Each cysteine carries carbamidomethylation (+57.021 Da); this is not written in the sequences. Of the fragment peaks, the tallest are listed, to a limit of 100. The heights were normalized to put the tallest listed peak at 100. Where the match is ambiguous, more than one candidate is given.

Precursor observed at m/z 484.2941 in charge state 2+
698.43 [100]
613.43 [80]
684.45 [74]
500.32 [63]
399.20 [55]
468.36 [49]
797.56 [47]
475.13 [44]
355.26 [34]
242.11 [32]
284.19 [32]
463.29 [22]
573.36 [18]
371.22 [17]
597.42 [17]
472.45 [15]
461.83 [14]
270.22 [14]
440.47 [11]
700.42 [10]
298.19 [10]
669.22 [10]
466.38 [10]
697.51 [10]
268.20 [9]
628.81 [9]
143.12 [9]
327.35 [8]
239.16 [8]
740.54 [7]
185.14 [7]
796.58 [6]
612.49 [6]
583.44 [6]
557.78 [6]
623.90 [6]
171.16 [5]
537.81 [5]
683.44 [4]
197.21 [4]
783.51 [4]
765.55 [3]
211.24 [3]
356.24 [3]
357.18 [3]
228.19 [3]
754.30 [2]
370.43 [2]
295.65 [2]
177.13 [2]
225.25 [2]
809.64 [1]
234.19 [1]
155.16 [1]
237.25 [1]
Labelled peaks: 143.12 a2+; 171.16 b2+; 185.14 y1+; 284.19 y2+ or b3+; 298.19 y5-H2O++; 355.26 b4+; 356.24 b4+ iso1; 371.22 y3+; 399.20 y7++; 468.36 b5+; 475.13 parent-H2O++; 500.32 y4+; 597.42 b6+; 613.43 y5+; 684.45 y6+; 765.55 b8-H2O+; 783.51 b8+; 797.56 y7+
Assignment: GLLAIESVR[Label:13C(6)15N(4)]
Estimated probability: 0.99
Modifications: a heavy SILAC label on R9; Chemical formula: C36[13C]6H76N8[15N]4O13; Calculated monoisotopic mass: 966.5737 Da; Mass error: -0.1 ppm; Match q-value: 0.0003; Source protein: Putative dipeptidase SAV1751 (SAV1751, Q7A2R1); Organism: Staphylococcus aureus; Stretches of unproven order: G1-L2, S7-V8

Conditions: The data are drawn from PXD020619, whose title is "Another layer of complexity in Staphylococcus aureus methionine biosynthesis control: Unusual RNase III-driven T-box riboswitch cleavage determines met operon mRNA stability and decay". Source species: Staphylococcus aureus subsp. aureus str. Newman. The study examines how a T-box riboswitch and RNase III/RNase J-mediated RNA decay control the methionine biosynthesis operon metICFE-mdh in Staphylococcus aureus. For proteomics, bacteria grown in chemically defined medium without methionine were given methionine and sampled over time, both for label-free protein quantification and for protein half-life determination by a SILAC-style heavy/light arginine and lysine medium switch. Conditions of this sample: strain: Newman; material: cells; medium: chemically defined medium without methionine; treatment: methionine addition after methionine deprivation; dose: 10 mM methionine. The digest was prepared with trypsin. Fragment masses are of low resolution, good to about 0.5 m/z.